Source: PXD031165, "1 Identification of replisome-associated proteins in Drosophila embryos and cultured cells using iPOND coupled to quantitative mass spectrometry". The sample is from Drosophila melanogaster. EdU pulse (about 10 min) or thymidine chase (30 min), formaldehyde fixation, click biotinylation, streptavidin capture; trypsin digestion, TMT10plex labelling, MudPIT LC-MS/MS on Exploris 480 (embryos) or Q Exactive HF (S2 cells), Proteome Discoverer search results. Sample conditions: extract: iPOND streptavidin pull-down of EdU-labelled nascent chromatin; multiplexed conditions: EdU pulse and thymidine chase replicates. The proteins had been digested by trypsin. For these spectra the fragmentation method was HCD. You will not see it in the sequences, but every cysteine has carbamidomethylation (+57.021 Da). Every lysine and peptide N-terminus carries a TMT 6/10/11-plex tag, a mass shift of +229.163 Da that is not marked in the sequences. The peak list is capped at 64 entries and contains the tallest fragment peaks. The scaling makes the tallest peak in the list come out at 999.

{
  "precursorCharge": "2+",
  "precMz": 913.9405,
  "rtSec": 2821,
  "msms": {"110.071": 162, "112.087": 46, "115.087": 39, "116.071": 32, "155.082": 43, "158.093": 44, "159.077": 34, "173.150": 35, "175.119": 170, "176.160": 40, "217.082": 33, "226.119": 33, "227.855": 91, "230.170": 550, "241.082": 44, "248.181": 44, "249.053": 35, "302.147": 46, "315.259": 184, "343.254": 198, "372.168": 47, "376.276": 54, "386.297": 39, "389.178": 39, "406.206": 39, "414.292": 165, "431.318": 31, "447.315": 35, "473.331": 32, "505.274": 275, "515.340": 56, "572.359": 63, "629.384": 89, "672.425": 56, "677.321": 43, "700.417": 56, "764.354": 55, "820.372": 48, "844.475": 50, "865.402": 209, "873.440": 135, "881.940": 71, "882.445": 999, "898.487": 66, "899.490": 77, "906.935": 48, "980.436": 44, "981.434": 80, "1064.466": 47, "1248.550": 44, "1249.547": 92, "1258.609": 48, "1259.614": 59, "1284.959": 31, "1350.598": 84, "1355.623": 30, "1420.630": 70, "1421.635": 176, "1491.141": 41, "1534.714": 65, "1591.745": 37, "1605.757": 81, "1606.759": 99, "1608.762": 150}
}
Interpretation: LATGGAM(ox)DTSGDVSGSR
Est. probability: 0.99
Mods: oxidation on M7; Calculated monoisotopic mass: 1825.8679 Da; Error: -0.8 ppm; Intensity explained: 47%; Order not shown by the fragments: G11-D12, S14-S16
Interpreted peaks: 175.119: y1, 406.206: y4, 505.274: y5, 677.321: y7, 764.354: y8, 865.402: y9, 980.436: y10, 343.254: b1, 414.292: b2, 515.340: b3, 572.359: b4, 629.384: b5, 700.417: b6, 158.093: y1-NH3, 302.147: y3-NH3, 389.178: y4-NH3, 1248.550: y14-CH4SO, 1420.630: y16-CH4SO, 898.487: b8-CH4SO, 1258.609: b12-CH4SO, 315.259: a1, 386.297: a2, 672.425: a6, 881.940: precursor-CH4SO^2, 112.087: imm. R-NH3, 230.170: cleaved tag, 1259.614: b12-CH4SO 13C